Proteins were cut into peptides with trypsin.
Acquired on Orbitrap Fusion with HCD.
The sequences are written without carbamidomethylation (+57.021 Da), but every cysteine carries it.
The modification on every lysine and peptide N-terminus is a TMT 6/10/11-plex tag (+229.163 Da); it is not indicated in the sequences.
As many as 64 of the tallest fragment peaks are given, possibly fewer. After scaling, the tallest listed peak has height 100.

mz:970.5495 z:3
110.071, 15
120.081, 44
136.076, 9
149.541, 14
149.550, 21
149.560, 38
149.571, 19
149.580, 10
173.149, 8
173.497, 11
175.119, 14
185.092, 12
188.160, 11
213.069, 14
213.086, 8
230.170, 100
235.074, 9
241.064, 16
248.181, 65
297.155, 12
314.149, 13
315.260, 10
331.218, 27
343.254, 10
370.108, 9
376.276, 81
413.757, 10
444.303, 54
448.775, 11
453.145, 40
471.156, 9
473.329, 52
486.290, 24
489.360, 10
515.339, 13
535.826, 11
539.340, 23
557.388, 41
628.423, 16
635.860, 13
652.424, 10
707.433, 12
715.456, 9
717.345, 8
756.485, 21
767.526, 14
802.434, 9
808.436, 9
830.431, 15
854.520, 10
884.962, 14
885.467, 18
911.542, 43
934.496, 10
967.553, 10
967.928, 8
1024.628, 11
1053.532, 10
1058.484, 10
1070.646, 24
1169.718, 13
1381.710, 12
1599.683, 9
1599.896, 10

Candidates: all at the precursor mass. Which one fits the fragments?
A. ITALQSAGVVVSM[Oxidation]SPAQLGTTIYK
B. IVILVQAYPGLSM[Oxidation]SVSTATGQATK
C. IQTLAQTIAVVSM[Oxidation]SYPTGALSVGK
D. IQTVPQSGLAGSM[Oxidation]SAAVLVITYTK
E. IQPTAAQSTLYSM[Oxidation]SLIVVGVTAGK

The answer is A, ITALQSAGVVVSM[Oxidation]SPAQLGTTIYK. Matching the b and y ions to the spectrum gives 13 for A, 2 for B, 4 for C, 3 for D and 2 for E.

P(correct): 99%
Marked peaks: 376.276 [y(1)], 539.340 [y(2)], 652.424 [y(3)], 854.520 [y(5)], 911.542 [y(6)], 1024.628 [y(7)], 343.254 [b(1)], 444.303 [b(2)], 515.339 [b(3)], 628.423 [b(4)], 756.485 [b(5)], 1070.646 [b(9)], 1169.718 [b(10)], 315.260 [a(1)], 297.155 [int(PAQ)], 136.076 [Imm-Y], 230.170 [intact tag]